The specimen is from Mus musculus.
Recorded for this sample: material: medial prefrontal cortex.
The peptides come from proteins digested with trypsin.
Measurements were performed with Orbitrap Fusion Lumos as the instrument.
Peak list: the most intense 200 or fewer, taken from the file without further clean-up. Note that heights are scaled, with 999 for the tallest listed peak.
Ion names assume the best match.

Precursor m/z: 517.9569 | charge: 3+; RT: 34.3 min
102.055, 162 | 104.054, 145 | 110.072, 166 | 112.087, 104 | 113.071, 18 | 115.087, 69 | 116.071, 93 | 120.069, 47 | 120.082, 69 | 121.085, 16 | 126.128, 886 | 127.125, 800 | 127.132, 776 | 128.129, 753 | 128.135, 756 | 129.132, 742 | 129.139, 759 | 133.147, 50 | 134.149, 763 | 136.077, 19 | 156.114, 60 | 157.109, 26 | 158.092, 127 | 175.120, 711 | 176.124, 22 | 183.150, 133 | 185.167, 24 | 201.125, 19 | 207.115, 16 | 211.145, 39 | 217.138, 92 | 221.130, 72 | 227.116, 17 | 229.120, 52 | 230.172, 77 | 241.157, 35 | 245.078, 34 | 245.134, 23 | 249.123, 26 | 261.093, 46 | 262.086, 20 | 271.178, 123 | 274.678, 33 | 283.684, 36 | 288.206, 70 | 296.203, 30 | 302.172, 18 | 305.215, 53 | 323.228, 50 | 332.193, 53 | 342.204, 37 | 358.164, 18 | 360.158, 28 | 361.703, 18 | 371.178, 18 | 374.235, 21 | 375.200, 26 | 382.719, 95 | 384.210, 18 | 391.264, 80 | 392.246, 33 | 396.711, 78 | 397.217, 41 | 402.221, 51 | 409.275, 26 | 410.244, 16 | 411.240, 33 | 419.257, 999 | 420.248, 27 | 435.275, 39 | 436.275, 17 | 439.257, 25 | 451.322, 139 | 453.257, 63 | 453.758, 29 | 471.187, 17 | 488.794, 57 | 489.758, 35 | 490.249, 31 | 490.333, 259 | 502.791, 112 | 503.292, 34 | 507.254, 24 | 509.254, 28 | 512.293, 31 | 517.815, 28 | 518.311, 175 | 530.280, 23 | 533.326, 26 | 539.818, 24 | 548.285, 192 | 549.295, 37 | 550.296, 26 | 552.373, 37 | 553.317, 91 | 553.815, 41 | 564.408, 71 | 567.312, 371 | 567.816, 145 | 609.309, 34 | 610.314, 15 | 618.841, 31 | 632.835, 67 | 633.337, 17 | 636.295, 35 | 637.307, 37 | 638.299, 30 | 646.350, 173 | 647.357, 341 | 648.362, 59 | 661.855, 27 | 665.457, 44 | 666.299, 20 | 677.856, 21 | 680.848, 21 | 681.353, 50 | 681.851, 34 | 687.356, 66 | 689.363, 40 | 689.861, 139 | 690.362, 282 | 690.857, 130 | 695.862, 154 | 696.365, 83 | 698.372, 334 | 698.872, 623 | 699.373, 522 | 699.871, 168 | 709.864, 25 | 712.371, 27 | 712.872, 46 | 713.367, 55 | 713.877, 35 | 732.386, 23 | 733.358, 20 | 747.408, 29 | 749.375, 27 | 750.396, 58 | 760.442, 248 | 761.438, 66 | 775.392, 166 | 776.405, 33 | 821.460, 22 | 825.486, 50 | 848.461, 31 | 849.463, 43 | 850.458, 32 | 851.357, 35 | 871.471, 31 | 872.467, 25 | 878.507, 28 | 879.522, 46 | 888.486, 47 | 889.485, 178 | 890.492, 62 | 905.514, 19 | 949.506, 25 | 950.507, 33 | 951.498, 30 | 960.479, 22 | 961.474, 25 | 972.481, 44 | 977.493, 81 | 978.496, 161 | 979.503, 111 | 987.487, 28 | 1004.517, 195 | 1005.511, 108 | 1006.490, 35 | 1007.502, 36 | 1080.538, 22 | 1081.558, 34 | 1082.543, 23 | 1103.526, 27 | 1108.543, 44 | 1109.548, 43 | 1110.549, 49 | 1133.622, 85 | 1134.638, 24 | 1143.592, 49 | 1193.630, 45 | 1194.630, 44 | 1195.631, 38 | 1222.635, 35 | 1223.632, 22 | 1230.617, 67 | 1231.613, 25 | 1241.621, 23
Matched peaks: y1 +R = 175.120, y2 +I = 288.206, y4 +EM = 548.285, y5 +V = 647.357, y6 +I = 760.442, y7 +E = 889.485, y8 +D = 1004.517, b1 +[TMTpro]-S = 392.246, b2(2+) +R = 274.678, b3(2+) +D = 332.193, b4(2+) +E = 396.711, b5 +I = 905.514, b5(2+) = 453.257, b6(2+) +V = 502.791, b7 +E = 1133.622, b7(2+) = 567.312, b8(2+) +M = 632.835, b9(2+) +I = 689.363, y1-H2O = 157.109, y1-NH3 = 158.092, y2-NH3 = 271.178, y3-NH3 = 402.221, y4-H2O = 530.280, y7-H2O = 871.471, y8-NH3 = 987.487, y9-NH3 = 1143.592, b3-NH3 = 646.350, b4-NH3 = 775.392, b5-NH3 = 888.486, int. EIV = 342.204, int. DEI = 358.164, int. VEM = 360.158, immonium E = 102.055, immonium M = 104.054, immonium R-NH3 = 112.087, tag ion = 305.215, tag reporter = 126.128, tag reporter = 127.125, tag reporter = 127.132, tag reporter = 128.129, tag reporter = 128.135, tag reporter = 129.132, tag reporter = 129.139, tag reporter = 133.147, tag reporter = 134.149, y1 iso1 = 176.124, b5(2+) iso1 = 453.758, b6(2+) iso1 = 503.292, b7(2+) iso1 = 567.816, b8(2+) iso1 = 633.337, y5 iso1 = 648.362, y7-H2O iso1 = 872.467, y7 iso1 = 890.492, y8 iso1 = 1005.511
Putative IDs:
  [TMTpro]-SRDEIVEMIR | 0.99
Monoisotopic mass: 1550.8411 Da
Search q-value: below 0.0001
Source protein: Unconventional myosin-XVIIIa (Myo18a, Q9JMH9)
Protein positions: 288-297
Observed mass: 1550.849 Da
Order not shown by the fragments: none